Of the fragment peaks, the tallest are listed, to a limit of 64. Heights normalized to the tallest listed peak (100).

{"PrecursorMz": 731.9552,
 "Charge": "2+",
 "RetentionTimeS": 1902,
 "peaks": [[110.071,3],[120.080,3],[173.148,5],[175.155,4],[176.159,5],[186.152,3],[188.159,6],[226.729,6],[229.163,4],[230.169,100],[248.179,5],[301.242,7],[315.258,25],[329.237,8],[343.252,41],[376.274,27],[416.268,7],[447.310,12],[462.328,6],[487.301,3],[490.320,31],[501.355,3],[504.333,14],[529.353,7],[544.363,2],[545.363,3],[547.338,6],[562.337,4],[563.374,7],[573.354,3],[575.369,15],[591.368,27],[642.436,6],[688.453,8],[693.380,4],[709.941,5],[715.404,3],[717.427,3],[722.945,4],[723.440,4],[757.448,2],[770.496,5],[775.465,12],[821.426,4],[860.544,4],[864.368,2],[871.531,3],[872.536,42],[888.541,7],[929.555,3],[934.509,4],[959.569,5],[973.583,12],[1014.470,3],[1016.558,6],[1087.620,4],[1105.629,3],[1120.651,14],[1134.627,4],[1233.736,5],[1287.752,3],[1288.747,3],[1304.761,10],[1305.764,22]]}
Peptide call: [TMT6plex]-LFTPSLAQK[TMT6plex]
Assignment confidence: 0.99
Molecular formula: C63[13C]8H117N13[15N]2O17; Calculated monoisotopic mass: 1461.8961 Da; Share of listed intensity explained: 65%; Bond coverage: 7 of 8; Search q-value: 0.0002; Observed mass: 1461.896 Da; Order taken from the database: P4-S5
Identified fragments:
Imm-F	120.080
intact tag	230.169
a1	315.258
b1	343.252
y1	376.274
a2	462.328
b2	490.320
y2	504.333
a3	563.374
b3-18	573.354
y3	575.369
b3	591.368
y4	688.453
prec-18^2	722.945
prec-17^2	723.440
b5-18	757.448
a6	860.544
y6	872.536
b6	888.541
b7	959.569
y7	973.583
b8	1087.620
y8	1120.651

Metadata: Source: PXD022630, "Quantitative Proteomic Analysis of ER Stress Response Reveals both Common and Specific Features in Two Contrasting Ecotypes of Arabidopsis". The biological source of the sample is Arabidopsis thaliana. Recorded for this sample: material: whole seedlings. The digest was prepared with trypsin. Which instrument and fragmentation? Q Exactive and HCD.